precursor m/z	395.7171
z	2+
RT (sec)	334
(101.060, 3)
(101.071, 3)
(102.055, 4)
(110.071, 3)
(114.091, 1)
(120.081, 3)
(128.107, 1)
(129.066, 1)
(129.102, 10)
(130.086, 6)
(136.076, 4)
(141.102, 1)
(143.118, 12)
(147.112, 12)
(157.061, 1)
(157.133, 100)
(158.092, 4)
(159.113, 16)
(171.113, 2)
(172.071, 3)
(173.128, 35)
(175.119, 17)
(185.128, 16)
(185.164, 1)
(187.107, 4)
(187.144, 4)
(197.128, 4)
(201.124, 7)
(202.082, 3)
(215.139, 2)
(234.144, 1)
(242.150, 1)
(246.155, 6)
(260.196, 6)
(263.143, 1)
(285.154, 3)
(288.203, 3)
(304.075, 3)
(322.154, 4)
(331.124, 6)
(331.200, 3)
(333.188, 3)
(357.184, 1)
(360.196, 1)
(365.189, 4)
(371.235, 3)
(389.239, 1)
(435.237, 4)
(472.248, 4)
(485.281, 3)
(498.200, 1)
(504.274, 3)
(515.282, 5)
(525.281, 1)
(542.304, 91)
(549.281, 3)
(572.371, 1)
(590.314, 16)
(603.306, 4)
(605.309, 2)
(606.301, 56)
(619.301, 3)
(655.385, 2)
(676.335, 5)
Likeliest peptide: AIGNIM(ox)R
Confidence in the match: 98%
Mass error: +3.7 ppm; Backbone bonds with an ion: 6 of 6; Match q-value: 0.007; Order not fixed by the main ion series: none
Peak assignments: 175.119 y(1) | 322.154 y(2) | 435.237 y(3) | 549.281 y(4) | 606.301 y(5) | 360.196 y(6)++ | 185.128 b(2) | 242.150 b(3) | 158.092 y(1)-NH3 | 485.281 y(4)-CH4SO | 542.304 y(5)-CH4SO | 655.385 y(6)-CH4SO | 157.133 a(2) | 285.154 IGN internal

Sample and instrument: The study covers Dictyostelium discoideum and Salmonella enterica subsp. enterica serovar Typhimurium str. 14028S. Vacuole-enriched fractions run on NuPAGE 4-12% gel, each lane cut into 10 slices, reduced, alkylated, in-gel trypsin digestion, C18 desalting; nano-LC (EASY-nLC 1000, 15 cm C18, 30 min gradient) on Q Exactive Plus, DDA top-10 HCD. Recorded for this sample: fraction: gel slice 1. Enzymatic digestion was performed using trypsin. MS/MS fragmentation: HCD.